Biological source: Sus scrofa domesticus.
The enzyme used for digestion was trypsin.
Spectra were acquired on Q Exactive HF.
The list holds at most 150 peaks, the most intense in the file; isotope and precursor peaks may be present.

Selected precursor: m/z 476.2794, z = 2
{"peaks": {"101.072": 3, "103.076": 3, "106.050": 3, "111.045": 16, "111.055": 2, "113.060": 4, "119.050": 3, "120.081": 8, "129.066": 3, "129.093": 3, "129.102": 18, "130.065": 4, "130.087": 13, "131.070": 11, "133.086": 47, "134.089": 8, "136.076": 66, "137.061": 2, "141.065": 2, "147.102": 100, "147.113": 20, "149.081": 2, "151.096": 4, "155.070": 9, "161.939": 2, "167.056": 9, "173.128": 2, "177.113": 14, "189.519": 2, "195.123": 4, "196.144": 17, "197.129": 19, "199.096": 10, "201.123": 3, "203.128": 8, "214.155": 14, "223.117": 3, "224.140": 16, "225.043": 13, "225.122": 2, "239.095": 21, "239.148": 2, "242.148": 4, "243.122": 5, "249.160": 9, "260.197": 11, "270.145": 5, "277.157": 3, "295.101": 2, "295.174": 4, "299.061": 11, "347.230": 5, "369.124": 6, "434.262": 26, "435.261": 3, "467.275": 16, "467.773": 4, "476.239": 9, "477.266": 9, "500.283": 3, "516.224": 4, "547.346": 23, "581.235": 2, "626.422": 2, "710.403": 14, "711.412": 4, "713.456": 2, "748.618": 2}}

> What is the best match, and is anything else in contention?
QLYLSSLK - very strong

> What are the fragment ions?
[(136.08, "imm(Y)"), (434.26, "y4"), (547.35, "y5"), (147.11, "y1"), (129.10, "y1-H2O"), (224.14, "b2-H2O"), (467.28, "precursor-H2O^2+"), (214.16, "a2"), (710.40, "y6"), (130.09, "y1-NH3"), (260.20, "y2"), (347.23, "y3"), (467.77, "precursor-H2O^2+ 13C"), (711.41, "y6 13C"), (242.15, "b2"), (435.26, "y4 13C"), (101.07, "a1"), (500.28, "b4-H2O"), (225.12, "b2-NH3")]

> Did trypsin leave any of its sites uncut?
No site was missed.

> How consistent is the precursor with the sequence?
With a calculated m/z of 476.2791, the error comes to +0.6 ppm.